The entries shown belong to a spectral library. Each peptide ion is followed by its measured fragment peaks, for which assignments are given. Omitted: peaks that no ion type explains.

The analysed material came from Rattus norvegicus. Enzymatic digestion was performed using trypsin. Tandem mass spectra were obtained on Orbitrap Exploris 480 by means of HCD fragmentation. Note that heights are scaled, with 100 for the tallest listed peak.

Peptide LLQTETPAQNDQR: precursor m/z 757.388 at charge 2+
175.119, 4 (y_1)
199.180, 23 (a_2)
202.118, 2 (internal QT-CO)
212.103, 6 (internal QT-H2O)
213.086, 4 (internal TE-H2O)
227.175, 14 (b_2)
230.114, 6 (internal QT)
231.097, 3 (internal TE)
242.150, 6 (internal LQ)
303.177, 20 (y_2)
314.134, 2 (internal TET-H2O)
332.144, 2 (internal TET)
341.144, 2 (internal QTE-H2O)
343.196, 2 (internal LQT)
355.234, 14 (b_3)
359.156, 3 (internal QTE)
414.703, 9 (y_7++)
418.202, 2 (y_3)
438.270, 3 (b_4-H2O)
439.256, 2 (b_4-NH3)
456.280, 5 (b_4)
460.202, 3 (internal QTET)
465.224, 3 (y_8++)
472.238, 2 (internal LQTE)
532.247, 7 (y_4)
567.316, 5 (b_5-H2O)
585.322, 3 (b_5)
635.294, 19 (y_11-H2O++)
644.302, 4 (y_11++)
660.307, 5 (y_5)
668.359, 5 (b_6-H2O)
686.370, 3 (b_6)
691.839, 3 (y_12-H2O++)
731.342, 6 (y_6)
748.374, 4 (parent-H2O++)
811.365, 4 (y_7-NH3)
828.395, 100 (y_7)
912.422, 2 (y_8-NH3)
929.443, 46 (y_8)
1040.472, 3 (y_9-H2O)
1058.486, 25 (y_9)
1141.524, 4 (y_10-H2O)
1159.533, 46 (y_10)
1269.572, 4 (y_11-H2O)
1270.573, 7 (y_11-NH3)
1287.594, 11 (y_11)
Confidence in the match: firm, 99%